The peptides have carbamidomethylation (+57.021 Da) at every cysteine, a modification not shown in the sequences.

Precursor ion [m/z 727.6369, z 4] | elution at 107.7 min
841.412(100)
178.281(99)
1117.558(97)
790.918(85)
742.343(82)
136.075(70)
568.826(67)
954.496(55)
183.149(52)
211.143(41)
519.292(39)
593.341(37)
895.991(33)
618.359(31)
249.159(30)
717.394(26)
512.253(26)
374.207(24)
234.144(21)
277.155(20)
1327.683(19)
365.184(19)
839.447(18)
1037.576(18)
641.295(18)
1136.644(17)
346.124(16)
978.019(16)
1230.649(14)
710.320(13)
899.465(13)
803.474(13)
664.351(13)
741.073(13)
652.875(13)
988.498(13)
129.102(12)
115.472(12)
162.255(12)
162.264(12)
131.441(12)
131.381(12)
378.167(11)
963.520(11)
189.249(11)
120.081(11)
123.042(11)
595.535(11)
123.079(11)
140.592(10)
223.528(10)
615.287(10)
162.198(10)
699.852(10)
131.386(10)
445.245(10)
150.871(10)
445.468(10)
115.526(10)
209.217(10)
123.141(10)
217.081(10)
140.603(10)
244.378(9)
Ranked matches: {"HDKLVPLYAVVSEEPIYIVTEFMSK": "near certain, 99%"}
Monoisotopic mass: 2906.5140 Da | Error: +1.6 ppm | Matched intensity: 74% | Backbone bonds with an ion: 15 of 24 | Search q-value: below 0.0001 | Source protein: Tyrosine-protein kinase Yes (YES1, P07947) | Location: 329-353 | Organism: Homo sapiens | Residues whose order the peaks leave open: H1-V5, P6-L7, Y8-A9, S12-E14, S24-K25
Peak identities: {"immonium F": 120.081, "y1-H2O": 129.102, "immonium Y": 136.075, "PL-CO internal": 183.149, "PL internal": 211.143, "SE internal": 217.081, "y2": 234.144, "LY-CO internal": 249.159, "LY internal": 277.155, "SEE internal": 346.124, "y3": 365.184, "PLY internal": 374.207, "TEF internal": 378.167, "PLYA internal": 445.245, "y4": 512.253, "b9 2+": 519.292, "b10 2+": 568.826, "b5": 593.341, "b11 2+": 618.359, "y5": 641.295, "b12-H2O 2+": 652.875, "y11 2+": 664.351, "b13-H2O 2+": 717.394, "y6": 742.343, "b14 2+": 790.918, "b7": 803.474, "b15 2+": 839.447, "y7": 841.412, "b16 2+": 895.991, "y8": 954.496, "b9": 1037.576, "y9": 1117.558, "b10": 1136.644, "y10": 1230.649, "y11": 1327.683}

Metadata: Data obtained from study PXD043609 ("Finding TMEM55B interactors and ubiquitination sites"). Origin (species): Homo sapiens. Experimental condition: strain: U2OS; material: cells; genotype: overexpression of TMEM55B-GFP; extract: GFP immunoprecipitation, gel bands. Digestion enzyme: trypsin. Recorded with HCD fragmentation (instrument: Orbitrap Fusion Lumos).